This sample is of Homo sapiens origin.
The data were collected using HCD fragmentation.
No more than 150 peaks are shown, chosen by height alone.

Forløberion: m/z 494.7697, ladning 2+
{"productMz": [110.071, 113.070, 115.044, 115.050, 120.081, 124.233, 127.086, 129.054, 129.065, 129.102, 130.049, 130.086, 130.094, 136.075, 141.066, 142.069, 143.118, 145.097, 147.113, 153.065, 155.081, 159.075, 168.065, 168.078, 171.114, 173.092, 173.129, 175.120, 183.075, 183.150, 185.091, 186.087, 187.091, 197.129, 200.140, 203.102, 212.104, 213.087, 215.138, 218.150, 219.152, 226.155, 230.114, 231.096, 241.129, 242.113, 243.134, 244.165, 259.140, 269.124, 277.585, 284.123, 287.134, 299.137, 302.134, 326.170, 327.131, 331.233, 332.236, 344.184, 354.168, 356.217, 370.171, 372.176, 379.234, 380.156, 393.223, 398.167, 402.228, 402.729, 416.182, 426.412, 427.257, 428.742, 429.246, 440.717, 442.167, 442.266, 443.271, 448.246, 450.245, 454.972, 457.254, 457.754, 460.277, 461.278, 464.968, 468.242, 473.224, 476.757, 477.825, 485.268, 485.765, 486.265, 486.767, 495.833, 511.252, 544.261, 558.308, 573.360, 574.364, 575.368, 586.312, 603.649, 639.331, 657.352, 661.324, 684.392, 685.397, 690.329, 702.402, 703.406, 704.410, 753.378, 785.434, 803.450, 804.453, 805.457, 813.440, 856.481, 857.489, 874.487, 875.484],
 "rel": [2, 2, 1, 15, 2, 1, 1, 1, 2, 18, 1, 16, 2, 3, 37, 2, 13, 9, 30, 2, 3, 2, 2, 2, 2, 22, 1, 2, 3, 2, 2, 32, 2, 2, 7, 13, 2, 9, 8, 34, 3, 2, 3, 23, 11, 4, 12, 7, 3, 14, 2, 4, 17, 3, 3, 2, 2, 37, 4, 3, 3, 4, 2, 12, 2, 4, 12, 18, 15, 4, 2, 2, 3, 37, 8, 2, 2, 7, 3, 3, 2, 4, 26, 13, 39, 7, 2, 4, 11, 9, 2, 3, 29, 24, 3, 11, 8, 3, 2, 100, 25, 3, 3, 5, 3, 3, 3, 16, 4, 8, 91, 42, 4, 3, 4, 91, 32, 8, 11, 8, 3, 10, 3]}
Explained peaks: 115.05: b2 | 129.07: int. GA | 129.10: y1-H2O | 130.09: y1-NH3 | 145.10: int. AT-CO | 147.11: y1 | 155.08: int. AT-H2O | 168.08: b3-H2O | 173.09: int. AT | 186.09: b3 | 187.09: b3 isotope | 200.14: y2-H2O | 203.10: int. TE-CO | 212.10: int. GAT-H2O | 213.09: int. TE-H2O | 215.14: int. EI-CO | 218.15: y2 | 219.15: y2 isotope | 230.11: int. GAT | 231.10: int. TE | 243.13: int. EI | 259.14: a4 | 269.12: b4-H2O | 284.12: int. ATE-H2O | 287.13: b4 | 302.13: int. ATE | 326.17: int. TEI-H2O | 331.23: y3 | 332.24: y3 isotope | 344.18: int. TEI | 354.17: int. EIE-H2O | 356.22: int. IEL | 372.18: int. EIE | 393.22: y7-H2O++ | 398.17: b5-H2O | 402.23: y7++ | 402.73: y7++ isotope | 416.18: b5 | 427.26: int. IELA | 428.74: y8-H2O++ | 429.25: y8-H2O++ isotope | 442.27: y4-H2O | 443.27: y4-H2O isotope | 457.25: y9-H2O++ | 457.75: y9-H2O++ isotope | 460.28: y4 | 461.28: y4 isotope | 473.22: int. TEIE | 485.77: prec-H2O++ | 486.27: prec-H2O++ isotope | 486.77: prec-H2O++ 2nd isotope | 511.25: b6-H2O | 573.36: y5 | 574.36: y5 isotope | 575.37: y5 2nd isotope | 684.39: y6-H2O | 685.40: y6-H2O isotope | 702.40: y6 | 703.41: y6 isotope | 704.41: y6 2nd isotope | 753.38: b8-H2O | 785.43: y7-H2O | 803.45: y7 | 804.45: y7 isotope | 805.46: y7 2nd isotope | 856.48: y8-H2O | 857.49: y8-H2O isotope | 874.49: y8 | 875.48: y8 isotope
Likeliest peptide: GGATEIELAK - 99%
Modifications: none; Formula: C42H73N11O16; Calculated monoisotopic mass: 987.5237 Da; Cleavages seen: 8 of 9; Protein match: T-complex protein 1 subunit theta (CCT8, P50990); Measured neutral mass: 987.525 Da; Residues the ladder does not order: none